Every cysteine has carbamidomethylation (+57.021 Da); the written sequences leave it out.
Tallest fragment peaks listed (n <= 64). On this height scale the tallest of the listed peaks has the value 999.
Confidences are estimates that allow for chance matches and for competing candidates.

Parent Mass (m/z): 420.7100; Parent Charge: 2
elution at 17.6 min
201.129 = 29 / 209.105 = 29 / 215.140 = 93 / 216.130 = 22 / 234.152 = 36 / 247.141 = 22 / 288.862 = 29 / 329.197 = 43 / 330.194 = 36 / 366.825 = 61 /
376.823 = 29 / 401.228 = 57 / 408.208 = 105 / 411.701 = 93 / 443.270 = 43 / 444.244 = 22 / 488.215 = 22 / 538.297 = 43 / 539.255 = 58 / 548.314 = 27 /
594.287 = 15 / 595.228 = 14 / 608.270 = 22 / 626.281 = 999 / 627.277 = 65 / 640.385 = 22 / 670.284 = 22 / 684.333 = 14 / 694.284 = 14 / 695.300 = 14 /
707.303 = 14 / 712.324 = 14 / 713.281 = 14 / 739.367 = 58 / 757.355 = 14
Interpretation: TISMSSSK
Assignment confidence: very high
Error: -0.5 ppm
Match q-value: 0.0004
From protein: Talin 1 (tln1, A0A8C7W056)
Measured neutral mass: 839.405 Da
Labelled peaks: {"y_6": 626.281, "y_4": 408.208, "p-H2O 2+": 411.701, "b_2": 215.140, "y_5": 539.255, "y_7": 739.367, "y_2-H2O": 216.130, "y_6-H2O": 608.270}

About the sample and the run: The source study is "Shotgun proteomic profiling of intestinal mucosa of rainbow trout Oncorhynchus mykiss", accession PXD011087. The material is from Oncorhynchus mykiss. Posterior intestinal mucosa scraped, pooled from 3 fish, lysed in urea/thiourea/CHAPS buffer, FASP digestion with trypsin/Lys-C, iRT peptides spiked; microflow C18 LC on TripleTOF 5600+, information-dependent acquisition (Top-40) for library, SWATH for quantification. Conditions of this sample: material: posterior intestinal mucosa; treatment: mock exposure (sterile tryptic soya broth); time: 3 days post exposure; extract: FASP tryptic digest. The digest was prepared with trypsin. Measurements were performed with TripleTOF 5600 as the instrument.